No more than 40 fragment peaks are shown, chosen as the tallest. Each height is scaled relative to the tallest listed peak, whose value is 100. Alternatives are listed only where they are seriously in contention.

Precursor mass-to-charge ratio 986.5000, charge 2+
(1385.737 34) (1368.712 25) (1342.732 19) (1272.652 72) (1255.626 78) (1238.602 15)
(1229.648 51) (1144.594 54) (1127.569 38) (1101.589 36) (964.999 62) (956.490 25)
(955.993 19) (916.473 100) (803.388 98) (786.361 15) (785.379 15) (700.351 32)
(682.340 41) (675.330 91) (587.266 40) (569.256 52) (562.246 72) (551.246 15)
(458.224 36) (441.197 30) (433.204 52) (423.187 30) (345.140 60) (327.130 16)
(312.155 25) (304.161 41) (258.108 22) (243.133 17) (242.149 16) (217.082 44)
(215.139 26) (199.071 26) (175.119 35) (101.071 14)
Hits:
* ELSEQIQR(+0.98)ALQLEEER	0.99
Elemental formula: C82H138N24O32
Explained intensity: 83%
Backbone bonds with an ion: 11 of 15
Protein's organism: Homo sapiens
Observed mass: 1970.985 Da
Order not shown by the fragments: E1-L2, S3-Q5, R8-A9
Assigned peaks: y1 = 175.119, y2 = 304.161, y3 = 433.204, y4 = 562.246, y5 = 675.330, y6 = 803.388, y7 = 916.473, y9 = 1144.594, y10 = 1272.652, y11 = 1385.737, b2 = 243.133, b5 = 587.266, b6 = 700.351, y6-18 = 785.379, y6-17 = 786.361, y9-17 = 1127.569, y10-17 = 1255.626, y11-17 = 1368.712, b3-18 = 312.155, b4-18 = 441.197, b5-18 = 569.256, b6-18 = 682.340, a2 = 215.139, internal SE-18 = 199.071, internal SE = 217.082, internal QI = 242.149, internal EQ = 258.108, internal SEQ-18 = 327.130, internal SEQ = 345.140, internal LSEQ = 458.224, Q immonium = 101.071

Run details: Taxonomy: Homo sapiens. Recorded for this sample: material: saliva; clinical group: healthy; fraction: 6. The digest was prepared with trypsin. Fragmentation was done with HCD.